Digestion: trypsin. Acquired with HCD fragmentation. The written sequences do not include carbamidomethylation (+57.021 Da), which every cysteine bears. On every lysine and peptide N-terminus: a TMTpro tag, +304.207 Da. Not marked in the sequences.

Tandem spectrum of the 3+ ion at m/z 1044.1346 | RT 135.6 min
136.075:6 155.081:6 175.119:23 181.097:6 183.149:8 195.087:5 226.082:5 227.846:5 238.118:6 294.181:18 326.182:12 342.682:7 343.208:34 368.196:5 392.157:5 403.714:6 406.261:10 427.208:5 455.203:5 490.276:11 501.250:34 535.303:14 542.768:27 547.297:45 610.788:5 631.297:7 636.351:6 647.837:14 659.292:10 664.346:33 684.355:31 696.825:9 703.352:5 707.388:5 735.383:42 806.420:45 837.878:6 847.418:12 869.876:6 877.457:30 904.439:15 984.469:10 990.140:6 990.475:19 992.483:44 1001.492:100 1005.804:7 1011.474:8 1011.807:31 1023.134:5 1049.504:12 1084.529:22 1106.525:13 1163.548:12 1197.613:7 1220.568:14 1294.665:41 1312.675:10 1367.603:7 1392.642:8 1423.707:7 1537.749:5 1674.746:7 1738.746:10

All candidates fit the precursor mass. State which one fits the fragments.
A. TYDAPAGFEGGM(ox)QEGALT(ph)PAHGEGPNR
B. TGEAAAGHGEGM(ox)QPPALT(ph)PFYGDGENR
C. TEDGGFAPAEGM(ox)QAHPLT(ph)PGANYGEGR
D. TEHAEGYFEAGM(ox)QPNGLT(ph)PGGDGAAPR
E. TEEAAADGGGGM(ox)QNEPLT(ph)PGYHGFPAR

Selected: E, TEEAAADGGGGM(ox)QNEPLT(ph)PGYHGFPAR. b and y ion matches: 3 for A, 3 for B, 4 for C, 4 for D and 25 for E.

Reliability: 0.99
Labelled peaks: 175.119 [y1 +R] | 343.208 [y3 +PA] | 490.276 [y4 +F] | 547.297 [y5 +G] | 684.355 [y6 +H] | 342.682 [y6^2] | 847.418 [y7 +Y] | 904.439 [y8 +G] | 1001.492 [y9 +P] | 501.250 [y9^2] | 1392.642 [y12 +PLT(ph)] | 696.825 [y12^2] | 406.261 [b1 +T] | 535.303 [b2 +E] | 664.346 [b3 +E] | 735.383 [b4 +A] | 806.420 [b5 +A] | 877.457 [b6 +A] | 992.483 [b7 +D] | 1049.504 [b8 +G] | 1106.525 [b9 +G] | 1163.548 [b10 +G] | 1220.568 [b11 +G] | 1367.603 [b12 +M(ox)] | 1738.746 [b15 +QNE] | 326.182 [y3-NH3] | 984.469 [y9-NH3] | 1084.529 [y10-H3PO4] | 542.768 [y10-H3PO4^2] | 1197.613 [y11-H3PO4] | 1294.665 [y12-H3PO4] | 647.837 [y12-H3PO4^2] | 1423.707 [y13-H3PO4] | 1537.749 [y14-H3PO4] | 1674.746 [b15-CH4SO] | 636.351 [a3] | 707.388 [a4] | 1011.474 [parent-H3PO4^3] | 155.081 [internal-PG] | 195.087 [internal-HG] | 392.157 [internal-PLT(ph)] | 455.203 [internal-PGYH] | 659.292 [internal-PGYHGF] | 136.075 [immonium Y]